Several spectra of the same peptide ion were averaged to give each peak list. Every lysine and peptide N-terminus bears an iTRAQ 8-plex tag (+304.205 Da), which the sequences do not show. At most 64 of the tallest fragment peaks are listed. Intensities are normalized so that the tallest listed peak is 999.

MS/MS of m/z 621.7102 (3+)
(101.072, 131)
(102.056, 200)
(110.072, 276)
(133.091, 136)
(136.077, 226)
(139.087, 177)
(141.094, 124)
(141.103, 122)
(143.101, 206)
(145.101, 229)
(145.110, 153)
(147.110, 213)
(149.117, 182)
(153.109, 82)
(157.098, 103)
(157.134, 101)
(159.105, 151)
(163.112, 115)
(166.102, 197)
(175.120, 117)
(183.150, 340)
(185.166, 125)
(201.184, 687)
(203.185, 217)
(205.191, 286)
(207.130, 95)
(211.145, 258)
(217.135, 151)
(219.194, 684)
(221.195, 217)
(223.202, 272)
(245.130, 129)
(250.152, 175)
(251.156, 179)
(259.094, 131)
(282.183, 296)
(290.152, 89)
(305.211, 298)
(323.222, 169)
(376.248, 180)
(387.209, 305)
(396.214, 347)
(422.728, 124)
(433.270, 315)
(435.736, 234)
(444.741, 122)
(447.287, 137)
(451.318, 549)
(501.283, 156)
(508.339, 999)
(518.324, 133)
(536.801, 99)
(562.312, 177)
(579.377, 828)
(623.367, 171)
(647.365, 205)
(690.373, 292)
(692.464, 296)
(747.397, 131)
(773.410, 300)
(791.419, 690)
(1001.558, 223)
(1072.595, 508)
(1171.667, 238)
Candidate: QEQTPLAVIAGK
Chance of being right: 99%
Formula: C69[13C]14H143N21[15N]2O24 | Calculated mass: 1862.1087 Da | Bond coverage: 10 of 11 | Organism: Escherichia coli
Fragment matches:
ion	m/z
y1 +K	451.32
y2 +G	508.34
y3 +A	579.38
y4 +I	692.46
b1 +Q	433.27
b2 +E	562.31
b3 +Q	690.37
b4 +T	791.42
b6 +PL	1001.56
b7 +A	1072.60
b8 +V	1171.67
b4-H2O	773.41
internal PLA	282.18
Q immonium	101.07
E immonium	102.06
intact tag	305.21

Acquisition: Material from Escherichia coli was analysed. Fragmentation technique: HCD.